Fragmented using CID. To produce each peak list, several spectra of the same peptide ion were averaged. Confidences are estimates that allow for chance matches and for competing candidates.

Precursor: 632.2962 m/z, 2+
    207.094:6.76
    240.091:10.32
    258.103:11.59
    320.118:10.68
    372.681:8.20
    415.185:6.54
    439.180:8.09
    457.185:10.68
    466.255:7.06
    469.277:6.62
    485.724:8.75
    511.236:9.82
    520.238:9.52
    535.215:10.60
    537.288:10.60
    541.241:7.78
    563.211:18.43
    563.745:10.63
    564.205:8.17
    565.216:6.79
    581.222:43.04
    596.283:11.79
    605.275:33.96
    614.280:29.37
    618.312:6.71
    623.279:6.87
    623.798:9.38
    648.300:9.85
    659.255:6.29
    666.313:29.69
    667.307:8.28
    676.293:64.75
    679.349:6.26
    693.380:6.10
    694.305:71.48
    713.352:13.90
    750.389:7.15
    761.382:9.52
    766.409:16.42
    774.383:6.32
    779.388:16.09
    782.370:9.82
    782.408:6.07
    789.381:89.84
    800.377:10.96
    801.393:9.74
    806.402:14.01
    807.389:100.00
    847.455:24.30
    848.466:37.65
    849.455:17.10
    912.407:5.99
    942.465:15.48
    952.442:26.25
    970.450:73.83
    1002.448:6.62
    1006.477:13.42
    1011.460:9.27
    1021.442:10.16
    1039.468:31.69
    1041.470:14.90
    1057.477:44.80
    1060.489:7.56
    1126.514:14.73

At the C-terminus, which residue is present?
It is threonine (T).

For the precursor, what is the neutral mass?
The calculation (m/z − 1.00728) × 2 returns 1262.578 Da.

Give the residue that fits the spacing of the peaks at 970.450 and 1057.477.
It works out to 87.027, which fits serine (S) (residue mass 87.032).

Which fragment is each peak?
207.094: y2 +ST
457.185: y4 +YS
1006.477: y9
258.103: b2 +EQ
581.222: b5 +GEH
694.305: b6 +L
807.389: b7 +I
970.450: b8 +Y
485.724: b8(2+)
1057.477: b9 +S
439.180: y4-18
240.091: b2-18
563.211: b5-18
564.205: b5-17
676.293: b6-18
789.381: b7-18
952.442: b8-18
1039.468: b9-18
520.238: b9-18(2+)
1126.514: b10-18
563.745: b10-18(2+)
666.313: a6
779.388: a7
942.465: a8
623.279: p-18(2+)
667.307: a6 M+1

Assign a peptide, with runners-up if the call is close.
EQGEHLIYSST, secure, 99%

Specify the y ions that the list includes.
y2, y4 and y9.

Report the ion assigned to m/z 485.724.
The peak at m/z 485.724 comes from b8(2+), that is, the first 8 residues (EQGEHLIY), charge 2+.

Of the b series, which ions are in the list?
b2, b5, b6, b7, b8 and b9.

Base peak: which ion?
m/z 807.389: b7, the first 7 residues (EQGEHLI), charge 1+.